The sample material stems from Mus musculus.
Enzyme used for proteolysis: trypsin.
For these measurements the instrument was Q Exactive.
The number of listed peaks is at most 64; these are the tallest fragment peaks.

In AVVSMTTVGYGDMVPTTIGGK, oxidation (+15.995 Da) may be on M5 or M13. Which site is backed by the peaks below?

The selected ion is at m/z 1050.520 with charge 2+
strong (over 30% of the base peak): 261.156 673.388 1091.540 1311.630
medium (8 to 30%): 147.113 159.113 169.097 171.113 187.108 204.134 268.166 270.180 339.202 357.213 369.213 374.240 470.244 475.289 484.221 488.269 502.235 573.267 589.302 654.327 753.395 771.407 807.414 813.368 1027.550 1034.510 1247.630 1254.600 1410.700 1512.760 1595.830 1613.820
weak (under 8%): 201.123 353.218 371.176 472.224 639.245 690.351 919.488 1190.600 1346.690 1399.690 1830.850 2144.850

Ion evidence (y11 at 1091.540, y13 at 1311.630 and y14 at 1410.700) fits M13, not M5. Position of the modification: M13. Written out: AVVSMTTVGYGDM[Oxidation]VPTTIGGK.

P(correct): 0.99
Interpreted peaks: {"147.11": "y1", "171.11": "b2", "187.11": "y2-NH3", "201.12": "TV internal", "204.13": "y2", "261.16": "y3", "270.18": "b3", "339.20": "b4-H2O", "357.21": "b4", "374.24": "y4", "470.24": "b5-H2O", "475.29": "y5", "589.30": "b6", "673.39": "y7", "690.35": "b7", "771.41": "b8-H2O", "919.49": "y9", "1034.51": "y10", "1091.54": "y11", "1190.60": "y12-CH4SO", "1247.63": "y13-CH4SO", "1254.60": "y12", "1311.63": "y13", "1346.69": "y14-CH4SO", "1410.70": "y14", "1830.85": "y18"}